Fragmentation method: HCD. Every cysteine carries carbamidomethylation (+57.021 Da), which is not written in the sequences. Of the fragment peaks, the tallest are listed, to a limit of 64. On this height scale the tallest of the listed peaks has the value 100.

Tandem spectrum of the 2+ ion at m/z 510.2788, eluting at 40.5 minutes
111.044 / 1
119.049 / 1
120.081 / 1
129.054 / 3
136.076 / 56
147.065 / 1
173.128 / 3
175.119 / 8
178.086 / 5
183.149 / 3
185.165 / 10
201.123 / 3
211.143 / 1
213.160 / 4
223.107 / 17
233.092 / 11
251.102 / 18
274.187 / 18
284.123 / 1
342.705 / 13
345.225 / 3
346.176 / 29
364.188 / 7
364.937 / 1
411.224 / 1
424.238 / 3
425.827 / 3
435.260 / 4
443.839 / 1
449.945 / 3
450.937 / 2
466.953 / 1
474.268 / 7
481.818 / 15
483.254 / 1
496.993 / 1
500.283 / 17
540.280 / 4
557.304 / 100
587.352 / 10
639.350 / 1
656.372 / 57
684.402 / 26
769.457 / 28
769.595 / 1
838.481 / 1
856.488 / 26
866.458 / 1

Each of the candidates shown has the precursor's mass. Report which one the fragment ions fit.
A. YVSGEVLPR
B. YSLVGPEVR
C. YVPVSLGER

B, peptide YSLVGPEVR. b and y ions matched to peaks: 2 for A, 9 for B and 3 for C.

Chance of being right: 0.99
Fragment annotation: 136.076 (imm Y), 173.128 (internal SL-CO), 175.119 (y1), 185.165 (internal LV-CO), 201.123 (internal SL), 213.160 (internal LV), 223.107 (a2), 233.092 (b2-H2O), 251.102 (b2), 274.187 (y2), 284.123 (internal GPE), 346.176 (b3-H2O), 364.188 (b3), 483.254 (y4-NH3), 500.283 (y4), 540.280 (y5-NH3), 557.304 (y5), 639.350 (y6-NH3), 656.372 (y6), 769.457 (y7), 838.481 (y8-H2O), 856.488 (y8)